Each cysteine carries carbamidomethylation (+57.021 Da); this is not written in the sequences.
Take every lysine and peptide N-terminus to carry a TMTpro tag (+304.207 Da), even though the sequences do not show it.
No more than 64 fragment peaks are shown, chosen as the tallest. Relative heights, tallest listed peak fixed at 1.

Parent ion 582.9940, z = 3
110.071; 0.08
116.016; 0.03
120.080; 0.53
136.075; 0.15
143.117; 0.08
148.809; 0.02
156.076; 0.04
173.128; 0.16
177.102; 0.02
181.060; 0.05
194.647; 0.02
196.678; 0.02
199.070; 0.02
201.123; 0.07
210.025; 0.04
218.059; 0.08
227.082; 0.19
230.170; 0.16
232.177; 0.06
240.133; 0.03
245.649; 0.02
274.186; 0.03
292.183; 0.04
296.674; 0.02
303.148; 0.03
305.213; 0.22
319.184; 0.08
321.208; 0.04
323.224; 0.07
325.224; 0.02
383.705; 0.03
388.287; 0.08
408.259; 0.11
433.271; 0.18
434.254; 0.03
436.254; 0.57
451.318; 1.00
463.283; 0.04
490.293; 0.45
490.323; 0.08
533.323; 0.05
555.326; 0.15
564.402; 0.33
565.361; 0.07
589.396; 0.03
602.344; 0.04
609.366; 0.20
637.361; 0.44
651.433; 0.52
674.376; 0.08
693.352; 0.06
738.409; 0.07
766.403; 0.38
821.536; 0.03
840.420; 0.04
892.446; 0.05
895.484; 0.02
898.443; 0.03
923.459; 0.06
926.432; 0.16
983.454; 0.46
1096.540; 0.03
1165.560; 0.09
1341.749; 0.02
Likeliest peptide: QGFECGLSIK (confident, 99%)
Calculated monoisotopic mass: 1745.9631 Da
Error: -1.7 ppm
Backbone bonds with an ion: 9 of 9
Peak assignments: 120.080 (F immonium); 173.128 (internal-LS-CO); 201.123 (internal-LS); 218.059 (internal-CG); 305.213 (tag ion); 433.271 (b(1)); 451.318 (y(1)); 490.293 (b(2)); 564.402 (y(2)); 609.366 (a(3)); 637.361 (b(3)); 651.433 (y(3)); 738.409 (a(4)); 766.403 (b(4)); 821.536 (y(5)); 898.443 (a(5)); 926.432 (b(5)); 983.454 (b(6)); 1096.540 (b(7)); 1165.560 (b(8)-H2O)

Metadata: Enzyme: trypsin. Spectra were acquired on Orbitrap Exploris 480. Processing: isotope clusters collapsed and converted to charge 1; other peaks left as measured.